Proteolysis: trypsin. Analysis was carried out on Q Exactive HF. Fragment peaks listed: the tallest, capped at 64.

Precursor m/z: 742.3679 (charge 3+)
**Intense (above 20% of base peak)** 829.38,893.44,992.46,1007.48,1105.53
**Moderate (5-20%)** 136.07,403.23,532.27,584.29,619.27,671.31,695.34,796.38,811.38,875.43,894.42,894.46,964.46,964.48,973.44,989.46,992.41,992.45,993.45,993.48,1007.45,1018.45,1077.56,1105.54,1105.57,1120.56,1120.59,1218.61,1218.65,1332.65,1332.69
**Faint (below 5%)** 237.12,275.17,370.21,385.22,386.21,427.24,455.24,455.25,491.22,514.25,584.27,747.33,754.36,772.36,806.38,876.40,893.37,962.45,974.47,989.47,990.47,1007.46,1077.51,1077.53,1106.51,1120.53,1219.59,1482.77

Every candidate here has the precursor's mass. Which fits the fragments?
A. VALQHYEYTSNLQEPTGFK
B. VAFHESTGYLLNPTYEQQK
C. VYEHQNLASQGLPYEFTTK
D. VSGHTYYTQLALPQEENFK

B (VAFHESTGYLLNPTYEQQK). Series b and y, matched ions: 2 for A, 17 for B, 1 for C and 0 for D.

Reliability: very strong
Labelled peaks: Y immonium (136.07); y(2)+ (275.17); y(3)-H2O+ (385.22); y(3)-NH3+ (386.21); y(3)+ (403.23); a(4)+ (427.24); b(4)+ (455.24); int(PTYE) (491.22); y(4)-H2O+ (514.25); y(4)+ (532.27); b(5)+ (584.29); int(PTYEQ) (619.27); b(6)+ (671.31); y(5)+ (695.34); int(PTYEQQ) (747.33); b(7)-H2O+ (754.36); b(7)+ (772.36); y(6)+ (796.38); b(8)-H2O+ (811.38); b(8)+ (829.38); y(7)-H2O+ (875.43); y(7)-NH3+ (876.40); y(7)+ (893.44); a(9)+ (964.46); y(8)-H2O+ (989.47); b(9)+ (992.45); y(8)+ (1007.48); b(10)+ (1105.53); y(9)+ (1120.56); b(11)+ (1218.61); b(12)+ (1332.65)